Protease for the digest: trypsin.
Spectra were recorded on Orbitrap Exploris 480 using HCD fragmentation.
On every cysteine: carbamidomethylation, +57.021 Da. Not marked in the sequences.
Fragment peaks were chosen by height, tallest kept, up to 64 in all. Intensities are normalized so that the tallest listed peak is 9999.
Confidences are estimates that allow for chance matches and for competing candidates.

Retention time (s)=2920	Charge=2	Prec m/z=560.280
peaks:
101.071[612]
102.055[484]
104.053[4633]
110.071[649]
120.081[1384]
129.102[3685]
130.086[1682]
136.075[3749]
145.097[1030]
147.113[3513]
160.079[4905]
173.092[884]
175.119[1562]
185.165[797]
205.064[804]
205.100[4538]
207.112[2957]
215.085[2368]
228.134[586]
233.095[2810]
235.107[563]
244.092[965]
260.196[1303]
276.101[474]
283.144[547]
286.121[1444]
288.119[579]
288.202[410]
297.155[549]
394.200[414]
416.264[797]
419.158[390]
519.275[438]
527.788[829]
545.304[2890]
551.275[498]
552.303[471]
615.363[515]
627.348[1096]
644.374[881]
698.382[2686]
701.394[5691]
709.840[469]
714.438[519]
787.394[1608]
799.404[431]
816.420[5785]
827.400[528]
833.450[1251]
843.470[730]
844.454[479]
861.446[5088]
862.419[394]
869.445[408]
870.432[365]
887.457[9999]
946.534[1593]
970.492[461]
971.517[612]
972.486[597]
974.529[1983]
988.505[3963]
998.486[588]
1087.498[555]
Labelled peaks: 175.119 = y1+ +R; 288.202 = y2+ +L; 416.264 = y3+ +Q; 545.304 = y4+ +E; 644.374 = y5+ +V; 701.394 = y6+ +G; 816.420 = y7+ +D; 887.457 = y8+ +A; 988.505 = y9+ +T; 233.095 = b2+ +MT; 419.158 = b4+ +AD; 627.348 = y5-NH3+; 869.445 = y8-H2O+; 870.432 = y8-NH3+; 970.492 = y9-H2O+; 215.085 = b2-H2O+; 286.121 = b3-H2O+; 205.100 = a2+; 551.275 = precursor-H2O++; 145.097 = TA-CO internal; 173.092 = TA internal; 244.092 = ADG internal; 288.119 = TAD internal; 101.071 = immonium Q; 102.055 = immonium E; 104.053 = immonium M
Putative IDs:
  MTADGVEQLR (prob. 90%)
Chemical formula: C45H78N14O17S | Explained intensity: 52% | Bonds covered: 9 of 9 | Observed mass: 1118.545 Da | Order taken from the database: none